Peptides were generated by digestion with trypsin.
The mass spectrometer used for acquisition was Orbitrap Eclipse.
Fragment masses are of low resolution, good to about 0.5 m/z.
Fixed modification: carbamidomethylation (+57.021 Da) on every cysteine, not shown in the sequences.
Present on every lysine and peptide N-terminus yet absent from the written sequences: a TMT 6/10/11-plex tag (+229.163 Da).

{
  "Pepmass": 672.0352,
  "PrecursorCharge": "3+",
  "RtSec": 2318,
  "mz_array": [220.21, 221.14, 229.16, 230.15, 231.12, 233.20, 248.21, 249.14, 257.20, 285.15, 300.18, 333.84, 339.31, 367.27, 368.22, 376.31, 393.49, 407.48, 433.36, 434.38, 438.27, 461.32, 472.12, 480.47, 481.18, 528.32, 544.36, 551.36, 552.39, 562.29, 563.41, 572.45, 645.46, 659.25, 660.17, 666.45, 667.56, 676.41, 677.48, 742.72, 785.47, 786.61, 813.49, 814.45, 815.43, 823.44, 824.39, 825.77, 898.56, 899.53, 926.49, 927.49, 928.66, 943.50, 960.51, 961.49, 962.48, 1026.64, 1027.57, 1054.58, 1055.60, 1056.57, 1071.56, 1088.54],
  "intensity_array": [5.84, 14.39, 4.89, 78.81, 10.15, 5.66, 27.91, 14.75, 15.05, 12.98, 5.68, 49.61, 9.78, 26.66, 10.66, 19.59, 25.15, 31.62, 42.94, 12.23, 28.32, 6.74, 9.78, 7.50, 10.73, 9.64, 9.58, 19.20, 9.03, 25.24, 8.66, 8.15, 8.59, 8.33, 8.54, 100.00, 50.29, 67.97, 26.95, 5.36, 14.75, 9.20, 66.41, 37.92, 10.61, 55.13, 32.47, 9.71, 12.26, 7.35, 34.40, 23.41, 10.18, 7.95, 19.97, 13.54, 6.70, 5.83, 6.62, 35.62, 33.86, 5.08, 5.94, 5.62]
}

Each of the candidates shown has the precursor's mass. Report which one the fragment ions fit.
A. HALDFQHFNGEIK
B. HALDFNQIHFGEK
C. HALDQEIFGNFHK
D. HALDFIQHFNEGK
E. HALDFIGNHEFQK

HALDFIQHFNEGK (D). The matched b and y ions number 9 for A, 15 for B, 10 for C, 18 for D and 12 for E.

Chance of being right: 99%
Peak labels:
- 376.31: y1
- 433.36: y2
- 562.29: y3
- 676.41: y4
- 823.44: y5
- 960.51: y6
- 481.18: y6^2
- 1088.54: y7
- 367.27: b1
- 438.27: b2
- 551.36: b3
- 333.84: b4^2
- 813.49: b5
- 407.48: b5^2
- 926.49: b6
- 1054.58: b7
- 544.36: y3-H2O
- 943.50: y6-NH3
- 1071.56: y7-NH3
- 785.47: a5
- 434.38: y2 13C
- 552.39: b3 13C
- 563.41: y3 13C
- 677.48: y4 13C
- 814.45: b5 13C
- 824.39: y5 13C
- 927.49: b6 13C
- 961.49: y6 13C